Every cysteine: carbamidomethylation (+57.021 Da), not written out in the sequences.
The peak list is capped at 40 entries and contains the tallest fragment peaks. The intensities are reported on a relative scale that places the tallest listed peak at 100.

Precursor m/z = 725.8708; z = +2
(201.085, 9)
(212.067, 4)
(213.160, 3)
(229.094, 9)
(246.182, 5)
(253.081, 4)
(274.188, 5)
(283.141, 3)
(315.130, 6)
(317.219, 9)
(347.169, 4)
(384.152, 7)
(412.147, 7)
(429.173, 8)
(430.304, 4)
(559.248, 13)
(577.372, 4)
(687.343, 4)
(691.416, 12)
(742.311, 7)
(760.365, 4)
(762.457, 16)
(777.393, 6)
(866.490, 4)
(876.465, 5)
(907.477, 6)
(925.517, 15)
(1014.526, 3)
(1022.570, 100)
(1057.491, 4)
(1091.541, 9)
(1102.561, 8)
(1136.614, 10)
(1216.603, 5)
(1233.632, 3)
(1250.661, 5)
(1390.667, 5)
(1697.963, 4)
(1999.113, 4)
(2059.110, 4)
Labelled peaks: 201.085: b2; 229.094: internal-NN; 246.182: y2; 315.130: b3; 317.219: y3; 412.147: b4-NH3; 429.173: b4; 430.304: y4; 577.372: y5; 691.416: y6; 742.311: b7-H2O; 762.457: y7; 925.517: y8; 1022.570: y9; 1136.614: y10; 1233.632: y11-NH3; 1250.661: y11
Peptide matches:
* AENNPYANFLAVK, high
Mods: none; Theoretical neutral mass: 1449.7252 Da; Mass error: +1.3 ppm; Backbone bonds with an ion: 10 of 12; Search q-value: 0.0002; Protein's organism: Streptomyces rimosus; Precursor neutral mass: 1449.727 Da; Order taken from the database: A1-E2, V12-K13

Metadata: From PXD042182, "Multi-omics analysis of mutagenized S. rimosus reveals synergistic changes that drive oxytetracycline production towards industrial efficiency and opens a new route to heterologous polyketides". The sample analysed here came from Streptomyces rimosus subsp. rimosus. The sample: material: cells. The digestion used trypsin. Acquisition instrument: Q Exactive HF. Charge deconvolution was applied to those fragments whose charge was readable.